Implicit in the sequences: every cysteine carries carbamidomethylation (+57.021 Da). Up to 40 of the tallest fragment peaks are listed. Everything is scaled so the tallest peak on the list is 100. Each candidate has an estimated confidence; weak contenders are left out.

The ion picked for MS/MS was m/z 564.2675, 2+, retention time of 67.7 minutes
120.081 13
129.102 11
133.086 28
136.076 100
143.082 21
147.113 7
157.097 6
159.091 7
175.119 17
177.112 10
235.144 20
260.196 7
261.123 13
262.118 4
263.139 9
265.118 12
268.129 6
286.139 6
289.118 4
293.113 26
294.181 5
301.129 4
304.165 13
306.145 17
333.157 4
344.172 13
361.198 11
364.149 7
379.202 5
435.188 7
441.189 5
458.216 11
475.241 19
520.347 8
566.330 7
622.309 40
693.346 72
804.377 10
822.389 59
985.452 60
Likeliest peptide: (+43.01)-VYEAFNWR, very high, 99%
Calculated monoisotopic mass: 1126.5196 Da | Error: +0.8 ppm | Share of listed intensity explained: 76% | Organism: Homo sapiens | Neutral mass: 1126.520 Da | Residues whose order the peaks leave open: none
Fragment matches: 175.119: y1 | 361.198: y2 | 475.241: y3 | 622.309: y4 | 693.346: y5 | 822.389: y6 | 985.452: y7 | 143.082: b1 | 306.145: b2 | 435.188: b3 | 344.172: y2-NH3 | 458.216: y3-NH3 | 804.377: y6-H2O | 262.118: int. FN | 265.118: int. YE-CO | 293.113: int. YE | 301.129: int. NW | 333.157: int. AFN | 364.149: int. YEA | 120.081: immonium F | 136.076: immonium Y | 159.091: immonium W

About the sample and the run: The sample was sourced from Homo sapiens. The sample: clinical group: histologically normal; time: adult; material: monocytes; extract: basic reversed-phase peptide fractionation; method: basic reversed-phase fractionation, LTQ Orbitrap Elite; fraction: 20. Fragmentation used: HCD.